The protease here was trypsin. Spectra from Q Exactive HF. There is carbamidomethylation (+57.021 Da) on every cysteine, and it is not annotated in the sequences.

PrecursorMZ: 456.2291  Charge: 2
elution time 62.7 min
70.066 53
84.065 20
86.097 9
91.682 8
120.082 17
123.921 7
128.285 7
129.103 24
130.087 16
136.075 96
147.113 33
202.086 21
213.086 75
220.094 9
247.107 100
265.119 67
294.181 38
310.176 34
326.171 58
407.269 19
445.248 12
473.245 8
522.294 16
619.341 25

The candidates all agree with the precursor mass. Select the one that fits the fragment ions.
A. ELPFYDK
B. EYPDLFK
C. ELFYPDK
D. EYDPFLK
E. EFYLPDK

Option B. b and y ions matched in the spectrum: 1 for A, 6 for B, 1 for C, 4 for D and 1 for E.

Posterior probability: 99%
Peak labels:
147.11 y1
294.18 y2
407.27 y3
522.29 y4
619.34 y5
310.18 y5^2+
129.10 y1-18
130.09 y1-17
265.12 a2
213.09 internal PD
326.17 internal PDL
70.07 immonium P
86.10 immonium L/I
120.08 immonium F
136.08 immonium Y